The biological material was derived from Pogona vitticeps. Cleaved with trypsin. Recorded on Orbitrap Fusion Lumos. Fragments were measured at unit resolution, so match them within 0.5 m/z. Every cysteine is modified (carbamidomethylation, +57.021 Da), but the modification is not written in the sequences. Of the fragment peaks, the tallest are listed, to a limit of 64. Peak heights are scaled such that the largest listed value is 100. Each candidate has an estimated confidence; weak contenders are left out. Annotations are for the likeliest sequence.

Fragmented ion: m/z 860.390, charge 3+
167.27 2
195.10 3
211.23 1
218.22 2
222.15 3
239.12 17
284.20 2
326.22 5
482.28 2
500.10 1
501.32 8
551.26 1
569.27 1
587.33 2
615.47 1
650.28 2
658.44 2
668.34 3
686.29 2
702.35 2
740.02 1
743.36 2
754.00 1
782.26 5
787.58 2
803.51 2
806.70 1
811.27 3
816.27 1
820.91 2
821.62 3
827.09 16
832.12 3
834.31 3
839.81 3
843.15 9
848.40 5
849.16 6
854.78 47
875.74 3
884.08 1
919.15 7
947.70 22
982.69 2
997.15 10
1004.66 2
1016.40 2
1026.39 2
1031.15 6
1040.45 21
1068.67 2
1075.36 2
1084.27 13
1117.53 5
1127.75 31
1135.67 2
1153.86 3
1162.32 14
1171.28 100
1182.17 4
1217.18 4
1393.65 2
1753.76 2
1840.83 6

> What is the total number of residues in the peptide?
The peptide has 26 residues.

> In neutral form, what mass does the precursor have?
The calculation (m/z − 1.00728) × 3 returns 2578.148 Da.

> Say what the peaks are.
218.22	y2 +AK
501.32	y5 +PGE
875.74	y17++
919.15	y18++ +S
947.70	y19++ +G
997.15	y20++ +V
1084.27	y22++ +SS
1127.75	y23++ +S
1171.28	y24++ +S
827.09	y25+++ +H
239.12	b2 +TH
326.22	b3 +S
686.29	b7
1016.40	b11
832.12	b17++
1217.18	b25++
1162.32	y24-H2O++
668.34	b7-H2O
1031.15	b21-H2O++
854.78	prec-H2O+++

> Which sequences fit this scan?
  THSSSSVGSGESSQTRSQSSNPGEAK (confidence 99%)

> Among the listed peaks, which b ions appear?
b2, b3, b7, b11, b17 and b25.

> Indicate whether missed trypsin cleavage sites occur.
1 (after R16).